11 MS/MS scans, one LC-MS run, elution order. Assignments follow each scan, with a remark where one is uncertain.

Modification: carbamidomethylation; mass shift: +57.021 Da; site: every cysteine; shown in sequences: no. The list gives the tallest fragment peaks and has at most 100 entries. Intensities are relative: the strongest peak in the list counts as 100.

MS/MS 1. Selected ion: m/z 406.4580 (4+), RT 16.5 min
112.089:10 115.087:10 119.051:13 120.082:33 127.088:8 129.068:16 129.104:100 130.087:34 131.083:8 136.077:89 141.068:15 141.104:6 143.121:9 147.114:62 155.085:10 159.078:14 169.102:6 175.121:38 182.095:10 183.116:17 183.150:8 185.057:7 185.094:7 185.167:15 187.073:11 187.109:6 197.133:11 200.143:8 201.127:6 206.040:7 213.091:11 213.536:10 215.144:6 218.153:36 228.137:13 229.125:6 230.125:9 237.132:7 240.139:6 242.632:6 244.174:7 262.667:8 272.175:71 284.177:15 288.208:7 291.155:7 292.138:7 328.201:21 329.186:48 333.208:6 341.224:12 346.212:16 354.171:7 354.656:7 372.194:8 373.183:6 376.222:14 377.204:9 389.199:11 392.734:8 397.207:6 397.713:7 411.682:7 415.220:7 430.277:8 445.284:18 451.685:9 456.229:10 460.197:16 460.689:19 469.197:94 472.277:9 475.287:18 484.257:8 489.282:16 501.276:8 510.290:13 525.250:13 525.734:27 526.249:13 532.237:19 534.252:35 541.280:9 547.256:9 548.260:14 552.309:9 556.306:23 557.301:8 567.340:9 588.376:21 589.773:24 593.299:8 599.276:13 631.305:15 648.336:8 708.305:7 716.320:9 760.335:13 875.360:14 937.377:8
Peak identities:
y1 147.114
y2 218.153
y3 346.212
y4 445.284
b7++ 411.682
b8 937.377
b8++ 469.197
b9++ 525.734
b10++ 589.773
y1-H2O 129.104
y1-NH3 130.087
y2-H2O 200.143
y2-NH3 201.127
y3-H2O 328.201
y3-NH3 329.186
b8-H2O++ 460.197
b8-NH3++ 460.689
internal IQV 341.224
imm. R-NH3 112.089
Leading candidate: DNDHSRPDIQVQAK
P(correct): 99%
Calculated monoisotopic mass: 1621.7808 Da
Matched intensity: 35%
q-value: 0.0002
Source protein: Probable arginine--tRNA ligase, mitochondrial (RARS2, Q5T160)

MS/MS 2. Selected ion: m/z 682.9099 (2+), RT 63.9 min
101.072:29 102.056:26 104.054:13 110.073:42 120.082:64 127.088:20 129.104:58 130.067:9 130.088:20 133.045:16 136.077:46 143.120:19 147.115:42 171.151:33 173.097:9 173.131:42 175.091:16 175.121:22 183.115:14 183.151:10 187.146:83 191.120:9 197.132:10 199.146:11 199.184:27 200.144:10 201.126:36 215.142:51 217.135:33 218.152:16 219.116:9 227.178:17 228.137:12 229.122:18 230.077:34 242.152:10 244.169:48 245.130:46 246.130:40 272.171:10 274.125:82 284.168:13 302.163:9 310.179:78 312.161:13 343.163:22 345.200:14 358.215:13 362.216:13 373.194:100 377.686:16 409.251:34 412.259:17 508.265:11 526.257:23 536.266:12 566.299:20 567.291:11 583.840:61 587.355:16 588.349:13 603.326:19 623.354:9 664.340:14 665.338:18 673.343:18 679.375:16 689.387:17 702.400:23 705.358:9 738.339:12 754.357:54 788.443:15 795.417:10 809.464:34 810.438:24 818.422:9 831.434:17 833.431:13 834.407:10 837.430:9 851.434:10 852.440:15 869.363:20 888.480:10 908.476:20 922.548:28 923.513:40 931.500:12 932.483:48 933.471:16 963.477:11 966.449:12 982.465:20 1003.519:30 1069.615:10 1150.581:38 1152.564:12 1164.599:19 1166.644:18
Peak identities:
y1 147.115
y2 244.169
y5 623.354
y7 809.464
y8 922.548
y9 1069.615
y10++ 583.840
b2 199.146
y1-H2O 129.104
y1-NH3 130.088
a2 171.151
imm. E 102.056
imm. H 110.073
imm. F 120.082
Leading candidate: VVPFISVEHIPK
P(correct): 99%
Calculated monoisotopic mass: 1363.7864 Da
Matched intensity: 20%
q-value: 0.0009
Source protein: Isoform 2 of GDNF family receptor alpha-1 (GFRA1, P56159-2)

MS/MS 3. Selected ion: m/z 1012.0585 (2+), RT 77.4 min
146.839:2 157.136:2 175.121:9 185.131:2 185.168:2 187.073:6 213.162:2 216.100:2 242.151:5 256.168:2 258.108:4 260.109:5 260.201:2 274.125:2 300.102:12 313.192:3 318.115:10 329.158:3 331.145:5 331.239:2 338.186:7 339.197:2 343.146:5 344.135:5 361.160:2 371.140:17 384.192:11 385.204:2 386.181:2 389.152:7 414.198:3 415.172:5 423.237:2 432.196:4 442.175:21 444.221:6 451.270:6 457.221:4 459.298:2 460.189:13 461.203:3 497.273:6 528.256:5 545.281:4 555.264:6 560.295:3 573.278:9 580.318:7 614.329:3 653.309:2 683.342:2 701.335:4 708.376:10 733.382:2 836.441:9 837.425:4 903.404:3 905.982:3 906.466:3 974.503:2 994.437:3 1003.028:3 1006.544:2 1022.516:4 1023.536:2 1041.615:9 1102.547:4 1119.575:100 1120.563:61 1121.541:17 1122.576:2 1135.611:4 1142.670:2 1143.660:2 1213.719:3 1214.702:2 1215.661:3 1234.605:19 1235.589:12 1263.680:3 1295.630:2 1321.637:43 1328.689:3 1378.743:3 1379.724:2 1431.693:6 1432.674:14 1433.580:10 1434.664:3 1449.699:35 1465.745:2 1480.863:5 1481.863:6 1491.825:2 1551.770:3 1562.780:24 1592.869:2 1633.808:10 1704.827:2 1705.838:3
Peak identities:
y2 260.201
y3 331.239
y4 459.298
y10 1135.611
y12 1378.743
y13 1491.825
y14 1592.869
y16++ 905.982
b2 213.162
b11 1295.630
b13 1465.745
b13++ 733.382
a2 185.168
Leading candidate: IVSMTLDKEYDVAVQAIK
P(correct): 90%
Calculated monoisotopic mass: 2022.0707 Da
Matched intensity: 4%
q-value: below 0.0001
Source protein: Cohesin subunit SA-2 (STAG2, Q8N3U4)
Likely interfering peptide: EGMAALQSDPWQQELYR, charge 2, m/z 1011.49; its peaks: y1 175.121, b2 187.073, b3 318.115, y2 338.186, b4 389.152, y3 451.270, b5 460.189, b6 573.278, y4 580.318, b7 701.335, y5 708.376, y6 836.441, b9 903.404, y7 1022.516, y8 1119.575, y9 1234.605, y10 1321.637, y11 1449.699, y12 1562.780, y13 1633.808

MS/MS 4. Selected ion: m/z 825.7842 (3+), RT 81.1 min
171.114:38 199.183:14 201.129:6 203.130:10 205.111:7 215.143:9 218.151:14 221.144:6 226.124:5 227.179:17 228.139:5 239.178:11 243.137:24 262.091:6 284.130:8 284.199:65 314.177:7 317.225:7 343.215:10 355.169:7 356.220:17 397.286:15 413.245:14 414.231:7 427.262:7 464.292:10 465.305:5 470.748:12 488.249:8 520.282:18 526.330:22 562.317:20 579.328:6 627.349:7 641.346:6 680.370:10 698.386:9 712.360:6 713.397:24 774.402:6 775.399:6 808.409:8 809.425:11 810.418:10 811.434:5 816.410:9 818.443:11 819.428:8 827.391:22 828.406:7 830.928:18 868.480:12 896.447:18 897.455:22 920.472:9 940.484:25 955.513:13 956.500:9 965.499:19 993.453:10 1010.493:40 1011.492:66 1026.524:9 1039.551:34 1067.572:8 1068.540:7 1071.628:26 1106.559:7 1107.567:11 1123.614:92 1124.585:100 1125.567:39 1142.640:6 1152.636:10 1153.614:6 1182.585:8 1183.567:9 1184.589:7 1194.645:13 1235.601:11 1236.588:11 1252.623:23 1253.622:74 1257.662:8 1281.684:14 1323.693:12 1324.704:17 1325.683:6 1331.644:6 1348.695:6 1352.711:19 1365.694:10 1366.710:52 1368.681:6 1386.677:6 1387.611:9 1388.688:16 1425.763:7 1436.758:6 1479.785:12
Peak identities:
y3 343.215
y5 627.349
y5++ 314.177
y6 698.386
y8 868.480
y9 955.513
y11 1123.614
y11++ 562.317
y12 1194.645
y13 1323.693
y14 1436.758
b6 712.360
b7 827.391
b8 940.484
b8++ 470.748
b9 1039.551
b9++ 520.282
b10 1152.636
b11 1281.684
b11++ 641.346
b12 1352.711
y11-NH3 1106.559
internal VLEA 413.245
y13 13C 1324.704
Leading candidate: IRDTPEDIVLEAPASGLAFHPAR
P(correct): 99%
Calculated monoisotopic mass: 2474.2918 Da
Matched intensity: 26%
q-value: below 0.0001
Source protein: WD repeat-containing protein 55 (WDR55, Q9H6Y2)

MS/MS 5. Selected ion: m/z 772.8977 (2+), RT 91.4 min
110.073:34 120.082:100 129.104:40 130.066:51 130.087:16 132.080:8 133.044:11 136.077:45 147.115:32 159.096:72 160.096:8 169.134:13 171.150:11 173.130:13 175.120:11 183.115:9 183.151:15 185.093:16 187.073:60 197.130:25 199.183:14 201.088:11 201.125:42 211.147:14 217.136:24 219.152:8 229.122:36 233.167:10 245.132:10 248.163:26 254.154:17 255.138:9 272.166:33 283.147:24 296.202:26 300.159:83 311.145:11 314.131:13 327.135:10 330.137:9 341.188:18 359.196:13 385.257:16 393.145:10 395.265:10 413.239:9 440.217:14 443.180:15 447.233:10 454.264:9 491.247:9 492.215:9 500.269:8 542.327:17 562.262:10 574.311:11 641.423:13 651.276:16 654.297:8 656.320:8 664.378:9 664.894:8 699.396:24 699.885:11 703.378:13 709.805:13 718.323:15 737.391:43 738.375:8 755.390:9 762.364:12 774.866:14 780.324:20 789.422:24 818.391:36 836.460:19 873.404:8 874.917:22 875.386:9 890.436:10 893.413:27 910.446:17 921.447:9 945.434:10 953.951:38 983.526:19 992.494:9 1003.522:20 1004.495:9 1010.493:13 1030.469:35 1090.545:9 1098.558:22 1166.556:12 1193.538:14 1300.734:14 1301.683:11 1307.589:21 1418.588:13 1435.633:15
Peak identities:
y1 147.115
y3 447.233
y4 562.262
y6 762.364
y7 890.436
y8 1003.522
b2 185.093
b3 314.131
b4 443.180
y1-H2O 129.104
y1-NH3 130.087
y7-NH3 873.404
imm. H 110.073
imm. Y 136.077
Leading candidate: (ac)-AAEEVLQTVDHYK
P(correct): 90%
Calculated monoisotopic mass: 1543.7518 Da
Matched intensity: 15%
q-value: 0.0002
Source protein: Protein bicaudal D homolog 1 (BICD1, Q96G01)
Likely interfering peptide: DALLSALSIQNYHLECNETK, charge 3, m/z 773.73; its peaks: b2 187.073, y2 248.163, b4 413.239, y4 491.247, b5 500.269, y5 651.276, y6 780.324, y11 1435.633

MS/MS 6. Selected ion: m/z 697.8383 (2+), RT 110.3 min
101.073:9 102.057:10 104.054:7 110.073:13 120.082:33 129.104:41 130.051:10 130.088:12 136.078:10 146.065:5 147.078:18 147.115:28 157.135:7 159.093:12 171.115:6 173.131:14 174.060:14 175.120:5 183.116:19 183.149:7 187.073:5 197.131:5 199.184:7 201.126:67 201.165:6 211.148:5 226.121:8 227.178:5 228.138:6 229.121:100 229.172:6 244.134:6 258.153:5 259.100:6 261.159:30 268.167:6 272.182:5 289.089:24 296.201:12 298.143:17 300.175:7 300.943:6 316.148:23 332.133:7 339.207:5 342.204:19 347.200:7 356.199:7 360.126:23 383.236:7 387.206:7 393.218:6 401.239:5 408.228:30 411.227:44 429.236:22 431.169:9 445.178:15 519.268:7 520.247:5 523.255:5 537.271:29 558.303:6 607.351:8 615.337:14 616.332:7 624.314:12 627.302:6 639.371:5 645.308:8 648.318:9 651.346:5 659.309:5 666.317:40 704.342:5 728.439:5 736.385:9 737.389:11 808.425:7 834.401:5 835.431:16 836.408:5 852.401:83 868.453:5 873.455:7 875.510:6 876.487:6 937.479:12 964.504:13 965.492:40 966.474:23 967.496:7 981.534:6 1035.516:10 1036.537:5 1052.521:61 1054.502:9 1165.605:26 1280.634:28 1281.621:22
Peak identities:
y1 147.115
y3 347.200
y5 607.351
y6 736.385
y8 964.504
b1 174.060
b2 289.089
b3 360.126
b4 431.169
y1-H2O 129.104
y1-NH3 130.088
a1 146.065
a3 332.133
imm. E 102.057
imm. M 104.054
imm. F 120.082
Leading candidate: (ac)-MDAAEVEFLAEK
P(correct): 90%
Calculated monoisotopic mass: 1393.6435 Da
Matched intensity: 17%
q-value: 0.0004
Source protein: DNA replication complex GINS protein PSF2 (GINS2, Q9Y248)

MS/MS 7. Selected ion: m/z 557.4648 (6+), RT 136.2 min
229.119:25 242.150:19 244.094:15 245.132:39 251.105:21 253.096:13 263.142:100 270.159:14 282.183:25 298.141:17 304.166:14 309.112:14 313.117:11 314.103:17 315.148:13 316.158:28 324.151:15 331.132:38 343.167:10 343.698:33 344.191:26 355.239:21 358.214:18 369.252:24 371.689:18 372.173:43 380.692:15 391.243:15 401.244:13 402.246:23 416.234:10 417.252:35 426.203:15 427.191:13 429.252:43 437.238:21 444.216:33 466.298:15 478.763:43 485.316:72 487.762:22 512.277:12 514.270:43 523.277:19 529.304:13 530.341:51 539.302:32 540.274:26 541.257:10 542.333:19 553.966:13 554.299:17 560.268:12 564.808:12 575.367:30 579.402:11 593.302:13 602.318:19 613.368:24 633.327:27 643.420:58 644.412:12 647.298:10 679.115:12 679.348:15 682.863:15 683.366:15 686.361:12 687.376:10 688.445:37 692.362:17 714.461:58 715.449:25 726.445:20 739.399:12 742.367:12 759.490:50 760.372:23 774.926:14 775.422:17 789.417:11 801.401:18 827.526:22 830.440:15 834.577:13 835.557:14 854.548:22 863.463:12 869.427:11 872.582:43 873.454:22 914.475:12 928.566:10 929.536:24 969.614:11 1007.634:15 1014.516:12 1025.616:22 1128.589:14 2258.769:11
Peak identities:
y3 402.246
y4 539.302
y4++ 270.159
y5 686.361
y6 801.401
y7 914.475
y9 1128.589
y10++ 633.327
y11++ 682.863
y12++ 739.399
y13++ 774.926
b3 343.167
b18+++ 692.362
y14-NH3++ 830.440
b13-NH3++ 742.367
y11++ 13C 683.366
y13++ 13C 775.422
Leading candidate: NIDLATPLHHTWTYQALVHDVLDFHLNR
P(correct): 90%
Calculated monoisotopic mass: 3338.6949 Da
Matched intensity: 13%
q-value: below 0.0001
Source protein: Sec1 family domain-containing protein 1 (SCFD1, Q8WVM8)

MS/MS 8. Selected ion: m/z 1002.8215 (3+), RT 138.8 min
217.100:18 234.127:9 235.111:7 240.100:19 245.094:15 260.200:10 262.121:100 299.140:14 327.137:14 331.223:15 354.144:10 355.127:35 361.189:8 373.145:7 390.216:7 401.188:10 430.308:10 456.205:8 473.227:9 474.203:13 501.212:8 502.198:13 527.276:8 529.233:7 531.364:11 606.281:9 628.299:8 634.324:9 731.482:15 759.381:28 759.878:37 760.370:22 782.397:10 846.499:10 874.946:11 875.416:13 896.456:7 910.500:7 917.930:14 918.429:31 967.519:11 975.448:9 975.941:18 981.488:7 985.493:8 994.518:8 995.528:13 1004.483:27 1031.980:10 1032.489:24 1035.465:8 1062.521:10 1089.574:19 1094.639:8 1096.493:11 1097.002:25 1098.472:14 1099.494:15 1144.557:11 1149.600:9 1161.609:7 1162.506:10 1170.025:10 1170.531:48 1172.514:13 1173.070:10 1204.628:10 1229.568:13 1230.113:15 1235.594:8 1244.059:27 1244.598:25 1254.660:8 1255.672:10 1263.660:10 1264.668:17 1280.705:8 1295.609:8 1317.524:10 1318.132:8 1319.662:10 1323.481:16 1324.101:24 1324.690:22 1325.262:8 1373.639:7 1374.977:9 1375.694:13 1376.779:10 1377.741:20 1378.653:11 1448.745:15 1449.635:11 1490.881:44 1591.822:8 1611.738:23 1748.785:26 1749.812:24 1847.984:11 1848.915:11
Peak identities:
y2 260.200
y4 430.308
y7 731.482
y8 846.499
y10 1089.574
y11 1204.628
y12 1319.662
y14 1611.738
y15 1748.785
y18++ 1062.521
y21++ 1229.568
b2 262.121
b3 361.189
b2-NH3 245.094
b4-NH3 401.188
b12-NH3 1378.653
a2 234.127
Leading candidate: FNVGMNGYYIVHYEDDGWDSLTGLLK
P(correct): 90%
Calculated monoisotopic mass: 3005.3906 Da
Matched intensity: 21%
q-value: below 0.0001
Source protein: Endoplasmic reticulum aminopeptidase 1 (ERAP1, Q9NZ08)

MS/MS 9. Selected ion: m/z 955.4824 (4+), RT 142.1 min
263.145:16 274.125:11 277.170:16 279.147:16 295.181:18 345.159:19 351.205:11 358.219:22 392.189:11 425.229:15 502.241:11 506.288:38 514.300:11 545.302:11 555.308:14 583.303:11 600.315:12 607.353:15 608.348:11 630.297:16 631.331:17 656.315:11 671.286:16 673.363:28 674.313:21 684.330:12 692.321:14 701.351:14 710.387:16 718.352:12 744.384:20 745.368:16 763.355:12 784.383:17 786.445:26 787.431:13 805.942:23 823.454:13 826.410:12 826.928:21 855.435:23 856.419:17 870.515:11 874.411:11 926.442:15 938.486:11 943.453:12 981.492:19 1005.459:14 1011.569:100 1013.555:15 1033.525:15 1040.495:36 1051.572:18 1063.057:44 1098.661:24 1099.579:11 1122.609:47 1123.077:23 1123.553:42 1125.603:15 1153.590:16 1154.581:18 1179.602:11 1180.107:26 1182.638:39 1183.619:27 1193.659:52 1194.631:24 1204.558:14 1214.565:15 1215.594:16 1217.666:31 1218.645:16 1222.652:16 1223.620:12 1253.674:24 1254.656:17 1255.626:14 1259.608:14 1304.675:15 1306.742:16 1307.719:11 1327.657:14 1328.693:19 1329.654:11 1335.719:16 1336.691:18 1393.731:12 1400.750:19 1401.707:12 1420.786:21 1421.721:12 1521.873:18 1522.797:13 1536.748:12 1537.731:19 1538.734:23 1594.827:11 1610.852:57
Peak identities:
y4 545.302
y5 673.363
y6 786.445
y8 1011.569
y8++ 506.288
y9 1125.603
y10 1182.638
y11 1253.674
y12 1400.750
y14 1610.852
y14++ 805.942
b6 692.321
b7 763.355
b9 1005.459
y10-NH3++ 583.303
y21-H2O++ 1183.619
b6-H2O 674.313
internal PDFAAQ 630.297
Leading candidate: SMMQTLAQNPDFAAQMMVNVPLFAGNPQLQEQLR
P(correct): 90%
Calculated monoisotopic mass: 3817.8412 Da
Matched intensity: 26%
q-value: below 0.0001
Source protein: Ubiquilin-4 (UBQLN4, Q9NRR5)

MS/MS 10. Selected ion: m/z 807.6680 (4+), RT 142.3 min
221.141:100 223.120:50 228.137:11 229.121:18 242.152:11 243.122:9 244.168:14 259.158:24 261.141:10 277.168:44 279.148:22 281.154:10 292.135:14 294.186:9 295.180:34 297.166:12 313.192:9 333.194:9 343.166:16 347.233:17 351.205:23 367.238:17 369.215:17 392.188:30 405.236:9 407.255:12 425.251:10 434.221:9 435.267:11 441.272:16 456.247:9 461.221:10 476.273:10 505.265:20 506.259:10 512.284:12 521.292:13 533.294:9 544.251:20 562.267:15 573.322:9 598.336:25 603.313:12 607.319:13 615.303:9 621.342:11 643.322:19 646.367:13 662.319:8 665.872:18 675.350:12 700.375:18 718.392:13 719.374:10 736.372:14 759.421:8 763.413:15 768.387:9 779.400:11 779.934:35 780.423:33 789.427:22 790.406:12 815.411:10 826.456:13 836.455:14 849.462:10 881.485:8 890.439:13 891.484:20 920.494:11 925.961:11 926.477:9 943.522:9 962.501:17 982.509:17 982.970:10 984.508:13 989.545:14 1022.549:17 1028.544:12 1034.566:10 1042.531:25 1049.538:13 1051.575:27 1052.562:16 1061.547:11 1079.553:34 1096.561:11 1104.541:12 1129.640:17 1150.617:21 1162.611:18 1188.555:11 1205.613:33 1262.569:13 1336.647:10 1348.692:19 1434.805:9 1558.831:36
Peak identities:
y5 646.367
y8 962.501
y9 1061.547
y10 1162.611
y11 1348.692
y13 1558.831
y14++ 836.455
b2 229.121
b3 392.188
b4 505.265
y6-H2O 759.421
y17-H2O++ 1022.549
Leading candidate: DLYLISQMDSDQFIPIWTVANMEEIKK
P(correct): 90%
Calculated monoisotopic mass: 3226.5930 Da
Matched intensity: 13%
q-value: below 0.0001
Source protein: La-related protein 4 (LARP4, Q71RC2)

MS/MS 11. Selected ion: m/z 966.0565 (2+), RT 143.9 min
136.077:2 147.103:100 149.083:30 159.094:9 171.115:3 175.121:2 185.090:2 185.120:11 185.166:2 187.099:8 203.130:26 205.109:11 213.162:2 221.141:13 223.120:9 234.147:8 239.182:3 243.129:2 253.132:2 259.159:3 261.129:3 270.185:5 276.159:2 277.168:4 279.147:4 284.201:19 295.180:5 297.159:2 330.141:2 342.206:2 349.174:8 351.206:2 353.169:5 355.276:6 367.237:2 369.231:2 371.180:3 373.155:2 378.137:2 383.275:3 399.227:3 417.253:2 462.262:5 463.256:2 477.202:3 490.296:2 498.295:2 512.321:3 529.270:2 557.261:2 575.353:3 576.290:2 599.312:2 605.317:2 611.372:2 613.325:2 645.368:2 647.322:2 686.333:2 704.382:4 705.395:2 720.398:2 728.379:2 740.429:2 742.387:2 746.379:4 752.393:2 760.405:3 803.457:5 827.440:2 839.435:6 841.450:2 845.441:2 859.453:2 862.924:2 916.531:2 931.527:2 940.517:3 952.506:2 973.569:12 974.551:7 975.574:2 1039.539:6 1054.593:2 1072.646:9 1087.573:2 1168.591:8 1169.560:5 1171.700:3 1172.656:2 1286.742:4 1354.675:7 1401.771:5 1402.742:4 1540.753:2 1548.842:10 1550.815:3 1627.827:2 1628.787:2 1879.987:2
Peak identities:
y1 175.121
y7 916.531
y8 973.569
y9 1072.646
b8 746.379
b9 859.453
b14 1401.771
b8-H2O 728.379
b9-H2O 841.450
b10-H2O 940.517
imm. W 159.094
Leading candidate: SLSGTGRSLVGSWLKLNR
P(correct): 75%

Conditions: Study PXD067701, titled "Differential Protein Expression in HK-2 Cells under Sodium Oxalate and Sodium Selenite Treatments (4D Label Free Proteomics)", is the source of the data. In terms of species, the sample is from Homo sapiens. Recorded for this sample: strain: HK-2; material: cells. Digestion enzyme: trypsin. Note that the data were acquired on Q Exactive with HCD fragmentation.